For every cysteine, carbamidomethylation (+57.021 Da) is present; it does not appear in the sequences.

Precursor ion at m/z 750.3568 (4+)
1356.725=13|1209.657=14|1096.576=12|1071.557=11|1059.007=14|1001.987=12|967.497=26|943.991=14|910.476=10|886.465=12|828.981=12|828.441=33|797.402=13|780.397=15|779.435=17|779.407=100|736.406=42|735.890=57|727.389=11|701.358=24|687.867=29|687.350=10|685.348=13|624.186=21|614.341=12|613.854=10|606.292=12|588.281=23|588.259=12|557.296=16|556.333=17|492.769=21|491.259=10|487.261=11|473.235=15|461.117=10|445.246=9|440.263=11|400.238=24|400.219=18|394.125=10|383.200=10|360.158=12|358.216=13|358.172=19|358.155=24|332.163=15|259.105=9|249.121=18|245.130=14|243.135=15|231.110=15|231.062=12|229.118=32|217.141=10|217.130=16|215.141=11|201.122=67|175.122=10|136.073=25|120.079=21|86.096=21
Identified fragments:
m/z 175.122: y1
m/z 556.333: y4
m/z 492.769: y8++
m/z 557.296: y9++
m/z 687.350: y11++
m/z 735.890: y12++
m/z 779.407: y13++
m/z 886.465: y15++
m/z 1059.007: y18++
m/z 229.118: b2
m/z 358.155: b3
m/z 383.200: y3-NH3
m/z 797.402: y6-NH3
m/z 910.476: y7-NH3
m/z 967.497: y8-NH3
m/z 727.389: y12-NH3++
m/z 588.259: b5-H2O
m/z 701.358: b6-H2O
m/z 201.122: a2
m/z 215.141: internal TI
m/z 231.062: internal DD
m/z 243.135: internal LE
m/z 245.130: internal PF
m/z 332.163: internal SPF
m/z 358.216: internal PFL
m/z 394.125: internal YDD
m/z 445.246: internal SPFL
m/z 461.117: internal DDDD
m/z 487.261: internal PFLE
m/z 86.096: L/I immonium
m/z 120.079: F immonium
Peptide candidates:
* DLEFTIYDDDDVSPFLEGLEERPQR (confidence 90%)
PTMs: none; Error: +3.4 ppm; Precursor neutral mass: 2997.398 Da

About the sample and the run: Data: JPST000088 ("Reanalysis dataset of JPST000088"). Origin (species): Homo sapiens. Proteins were digested with trypsin. The measurements were made on TripleTOF 5600.